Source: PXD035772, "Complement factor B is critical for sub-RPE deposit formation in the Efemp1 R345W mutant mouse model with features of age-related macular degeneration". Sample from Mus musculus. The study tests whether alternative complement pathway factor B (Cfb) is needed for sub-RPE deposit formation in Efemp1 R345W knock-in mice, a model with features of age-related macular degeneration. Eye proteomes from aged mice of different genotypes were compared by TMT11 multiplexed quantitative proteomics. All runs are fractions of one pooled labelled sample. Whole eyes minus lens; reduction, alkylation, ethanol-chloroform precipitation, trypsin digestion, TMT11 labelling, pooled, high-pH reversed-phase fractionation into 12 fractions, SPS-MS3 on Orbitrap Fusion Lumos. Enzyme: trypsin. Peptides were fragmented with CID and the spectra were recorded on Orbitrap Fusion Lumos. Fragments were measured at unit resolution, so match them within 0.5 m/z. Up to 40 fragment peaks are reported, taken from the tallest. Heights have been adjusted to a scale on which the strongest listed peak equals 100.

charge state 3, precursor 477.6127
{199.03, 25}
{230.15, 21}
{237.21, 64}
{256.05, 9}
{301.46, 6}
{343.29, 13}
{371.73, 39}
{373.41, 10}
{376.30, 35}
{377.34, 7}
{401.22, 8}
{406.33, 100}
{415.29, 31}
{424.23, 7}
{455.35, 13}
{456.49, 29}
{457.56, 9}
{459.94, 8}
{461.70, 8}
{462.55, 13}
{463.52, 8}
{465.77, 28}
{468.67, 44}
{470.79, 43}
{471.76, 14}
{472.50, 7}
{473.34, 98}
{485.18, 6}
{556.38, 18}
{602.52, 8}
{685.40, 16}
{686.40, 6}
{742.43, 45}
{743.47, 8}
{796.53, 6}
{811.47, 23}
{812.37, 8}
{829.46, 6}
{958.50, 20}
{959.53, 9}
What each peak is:
* 406.33 = b7-H2O++
* 473.34 = y2+
* 237.21 = y2++
* 742.43 = b6+
* 470.79 = b8-H2O++
* 371.73 = b6++
* 376.30 = y1+
* 415.29 = b7++
* 811.47 = b7-H2O+
* 958.50 = b8+
* 556.38 = b4+
* 685.40 = b5+
* 455.35 = y2-H2O+
* 343.29 = b1+
* 959.53 = b8+ isotope
* 743.47 = b6+ isotope
* 602.52 = y3+
* 812.37 = b7-H2O+ isotope
* 377.34 = y1+ isotope
* 829.46 = b7+
* 686.40 = b5+ isotope
Candidate sequences:
* (+229.16)-LAAAEGSEPK(+229.16), confident, 99%
Monoisotopic mass: 1429.8182 Da
Intensity explained: 70%
Backbone bonds with an ion: 7 of 9
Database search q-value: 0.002
Observed mass: 1429.816 Da